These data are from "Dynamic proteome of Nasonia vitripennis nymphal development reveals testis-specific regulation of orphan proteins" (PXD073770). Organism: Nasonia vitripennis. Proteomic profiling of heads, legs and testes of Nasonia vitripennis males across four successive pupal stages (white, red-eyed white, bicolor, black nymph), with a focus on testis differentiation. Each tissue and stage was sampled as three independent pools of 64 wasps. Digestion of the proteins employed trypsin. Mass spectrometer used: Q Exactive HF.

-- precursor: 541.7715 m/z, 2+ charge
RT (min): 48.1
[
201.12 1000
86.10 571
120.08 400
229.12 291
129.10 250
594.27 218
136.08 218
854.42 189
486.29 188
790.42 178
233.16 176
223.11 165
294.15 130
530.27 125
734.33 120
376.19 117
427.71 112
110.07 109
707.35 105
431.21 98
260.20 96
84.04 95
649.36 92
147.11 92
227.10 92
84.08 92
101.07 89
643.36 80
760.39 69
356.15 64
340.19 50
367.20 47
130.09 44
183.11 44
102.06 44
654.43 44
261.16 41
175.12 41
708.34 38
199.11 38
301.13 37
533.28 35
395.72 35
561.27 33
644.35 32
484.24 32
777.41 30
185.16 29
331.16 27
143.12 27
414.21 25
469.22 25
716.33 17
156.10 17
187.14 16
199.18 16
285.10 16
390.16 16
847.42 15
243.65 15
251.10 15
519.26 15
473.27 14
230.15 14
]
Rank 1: DIFIYHM[Oxidation]K
Match confidence: 99%
Close rivals: none
Mods: oxidation on M7; Molecular formula: C51H75N11O13S; Matched intensity: 71%; Bonds covered: 6 of 7
Ion assignments:
[
201.12 1000 (a2)
86.10 571 (Imm-L/I)
120.08 400 (Imm-F)
229.12 291 (b2)
129.10 250 (y1-H2O)
594.27 218 (y4)
136.08 218 (Imm-Y)
854.42 189 (y6)
486.29 188 (unknown)
790.42 178 (y6-CH4SO)
233.16 176 (internal IF-CO)
223.11 165 (unknown)
294.15 130 (y2)
530.27 125 (y4-CH4SO)
734.33 120 (unknown)
376.19 117 (b3)
427.71 112 (y6 2+)
110.07 109 (Imm-H)
707.35 105 (y5)
431.21 98 (y3)
260.20 96 (unknown)
84.04 95 (unknown)
649.36 92 (unknown)
147.11 92 (y1)
227.10 92 (unknown)
84.08 92 (Imm-K-NH3)
101.07 89 (unknown)
643.36 80 (unknown)
760.39 69 (unknown)
356.15 64 (unknown)
340.19 50 (unknown)
367.20 47 (unknown)
130.09 44 (y1-NH3)
183.11 44 (unknown)
102.06 44 (unknown)
654.43 44 (unknown)
261.16 41 (internal IF)
175.12 41 (unknown)
708.34 38 (unknown)
199.11 38 (unknown)
301.13 37 (internal YH)
533.28 35 (unknown)
395.72 35 (y6-CH4SO 2+)
561.27 33 (unknown)
644.35 32 (unknown)
484.24 32 (unknown)
777.41 30 (unknown)
185.16 29 (unknown)
331.16 27 (unknown)
143.12 27 (unknown)
414.21 25 (internal IYH)
469.22 25 (unknown)
716.33 17 (unknown)
156.10 17 (unknown)
187.14 16 (unknown)
199.18 16 (unknown)
285.10 16 (internal HM[Oxidation])
390.16 16 (unknown)
847.42 15 (unknown)
243.65 15 (unknown)
251.10 15 (unknown)
519.26 15 (unknown)
473.27 14 (unknown)
230.15 14 (y2-CH4SO)
]